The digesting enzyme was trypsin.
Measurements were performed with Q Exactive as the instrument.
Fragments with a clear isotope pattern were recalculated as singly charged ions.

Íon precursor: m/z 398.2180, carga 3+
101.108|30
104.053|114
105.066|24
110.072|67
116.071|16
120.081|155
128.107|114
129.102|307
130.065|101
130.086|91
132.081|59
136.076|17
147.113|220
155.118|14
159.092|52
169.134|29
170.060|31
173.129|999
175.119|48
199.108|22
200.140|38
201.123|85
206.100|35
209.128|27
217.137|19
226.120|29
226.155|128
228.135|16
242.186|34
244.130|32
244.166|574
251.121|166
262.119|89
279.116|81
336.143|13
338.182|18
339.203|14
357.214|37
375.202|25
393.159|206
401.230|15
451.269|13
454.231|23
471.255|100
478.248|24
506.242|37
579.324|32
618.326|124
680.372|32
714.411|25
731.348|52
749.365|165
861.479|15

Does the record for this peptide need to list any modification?
Negative.

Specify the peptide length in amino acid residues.
It contains 10 residues.

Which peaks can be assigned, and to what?
101.108 [immonium K]; 104.053 [immonium M]; 120.081 [immonium F]; 129.102 [y1-H2O]; 130.086 [y1-NH3]; 147.113 [y1]; 173.129 [a2]; 200.140 [int NL-CO]; 201.123 [b2]; 226.155 [y2-H2O]; 228.135 [int NL]; 242.186 [int LK]; 244.130 [int KD]; 244.166 [y2]; 251.121 [int MF-CO]; 262.119 [int FN]; 279.116 [int MF]; 357.214 [int LKD]; 375.202 [int FNL]; 393.159 [int MFN]; 471.255 [int NLKD]; 506.242 [int IMFN]; 714.411 [y6]; 861.479 [y7]

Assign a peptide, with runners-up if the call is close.
SIMFNLKDPK - 95%

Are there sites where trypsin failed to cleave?
1, after K7.

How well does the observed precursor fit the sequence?
0.0 ppm, based on a calculated m/z of 398.2180.

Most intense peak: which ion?
Assignment for m/z 173.129: a2, i.e. the first 2 residues (SI), charge 1+, minus CO.

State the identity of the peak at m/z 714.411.
The peak at m/z 714.411 comes from y6, that is, the last 6 residues (NLKDPK), charge 1+.